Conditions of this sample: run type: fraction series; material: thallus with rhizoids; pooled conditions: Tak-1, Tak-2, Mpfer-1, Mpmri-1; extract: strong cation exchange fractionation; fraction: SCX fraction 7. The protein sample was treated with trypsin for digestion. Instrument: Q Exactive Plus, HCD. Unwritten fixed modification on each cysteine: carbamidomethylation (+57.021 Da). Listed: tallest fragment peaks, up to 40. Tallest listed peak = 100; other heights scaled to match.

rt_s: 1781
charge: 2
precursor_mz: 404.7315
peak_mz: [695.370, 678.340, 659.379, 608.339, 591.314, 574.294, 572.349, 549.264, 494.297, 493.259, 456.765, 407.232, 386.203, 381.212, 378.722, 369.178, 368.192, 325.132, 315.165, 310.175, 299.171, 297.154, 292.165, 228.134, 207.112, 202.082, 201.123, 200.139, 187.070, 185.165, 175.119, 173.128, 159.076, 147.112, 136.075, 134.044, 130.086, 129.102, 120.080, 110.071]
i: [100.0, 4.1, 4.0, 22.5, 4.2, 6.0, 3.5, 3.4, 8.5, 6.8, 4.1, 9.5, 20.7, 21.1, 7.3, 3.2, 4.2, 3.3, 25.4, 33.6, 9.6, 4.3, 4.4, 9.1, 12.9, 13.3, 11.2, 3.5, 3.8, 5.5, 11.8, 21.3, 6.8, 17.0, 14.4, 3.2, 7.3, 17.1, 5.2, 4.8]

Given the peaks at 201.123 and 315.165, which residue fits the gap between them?
Gap: 114.042 | Match: asparagine (N) | Residue mass: 114.043

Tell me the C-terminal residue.
Lysine, written K.

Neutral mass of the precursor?
807.448 Da, obtained as 2 × (m/z − 1.00728).

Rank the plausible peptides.
ISNLAYK
Confidence: near certain
Also possible: none

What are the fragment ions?
147.112: y1
310.175: y2
381.212: y3
494.297: y4
608.339: y5
695.370: y6
201.123: b2
315.165: b3
129.102: y1-H2O
130.086: y1-NH3
292.165: y2-H2O
591.314: y5-NH3
678.340: y6-NH3
297.154: b3-H2O
173.128: a2
200.139: int NL-CO
202.082: int SN
228.134: int NL
299.171: int NLA
386.203: int SNLA
136.075: Y immonium

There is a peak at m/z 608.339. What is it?
The peak at m/z 608.339 is y5: the last 5 residues (NLAYK), charge 1+.

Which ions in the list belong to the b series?
b2 and b3.

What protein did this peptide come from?
Ricin B lectin domain-containing protein (AXG93_2646s1090, A0A176W4Q4), residues 206 to 212 (not unique: other genes encoding it, 1).